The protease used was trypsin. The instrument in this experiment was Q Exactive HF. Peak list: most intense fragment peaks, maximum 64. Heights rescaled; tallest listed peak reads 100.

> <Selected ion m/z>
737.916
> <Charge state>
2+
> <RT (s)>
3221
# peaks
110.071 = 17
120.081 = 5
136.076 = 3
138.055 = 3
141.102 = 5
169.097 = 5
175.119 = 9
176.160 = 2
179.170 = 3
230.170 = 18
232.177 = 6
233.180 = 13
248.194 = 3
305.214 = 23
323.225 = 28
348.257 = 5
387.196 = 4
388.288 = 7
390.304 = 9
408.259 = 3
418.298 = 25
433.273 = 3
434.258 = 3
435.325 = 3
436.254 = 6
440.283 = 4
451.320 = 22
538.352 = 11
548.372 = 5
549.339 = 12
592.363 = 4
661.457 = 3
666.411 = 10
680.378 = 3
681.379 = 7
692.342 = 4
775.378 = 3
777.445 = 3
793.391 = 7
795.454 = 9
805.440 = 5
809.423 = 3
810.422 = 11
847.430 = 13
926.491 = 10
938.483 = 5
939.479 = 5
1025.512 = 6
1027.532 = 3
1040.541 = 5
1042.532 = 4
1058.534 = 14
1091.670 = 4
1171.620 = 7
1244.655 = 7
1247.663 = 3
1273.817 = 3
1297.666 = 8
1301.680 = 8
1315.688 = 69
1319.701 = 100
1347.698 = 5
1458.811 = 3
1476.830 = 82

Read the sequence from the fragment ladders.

Since the precursor at m/z 737.916 has charge 2+, its neutral mass is 1473.817 Da.

The y ladder begins at 19.018 (water plus a proton) and is read from the C-terminus:
y1 451.320: +432.302 = K(+304.21)
y2 538.352: +87.032 = S
y3 666.411: +128.059 = Q
y4 795.454: +129.043 = E
y5 926.491: +131.037 = M
Last y -> MH+ (whole peptide): 548.33 = possibly F + P, or L/I + M, after taking off the terminal +304.21 (order not shown)

b ions read from the N-terminal end; the starting point is a proton (1.007):
b1 418.298: +417.291 = L/I with the terminal +304.21
b2 549.339: +131.041 = M
b3 680.378: +131.039 = M
b4 809.423: +129.045 = E
What remains between the final b ion and the whole peptide (MH+, less water)? 647.39 = a stretch that the mass alone does not identify

Matched peptide: [TMTpro]-LMMEQSK[TMTpro]. Calculated mass: 1473.818 Da. Note that the steps do not separate L from I.

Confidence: confident
Marked peaks:
ion	m/z
intact tag	305.214
a1+	390.304
b1+	418.298
y1+	451.320
y2+	538.352
b2+	549.339
y3+	666.411
b3+	680.378
y4-H2O+	777.445
y4+	795.454
b4+	809.423
y5+	926.491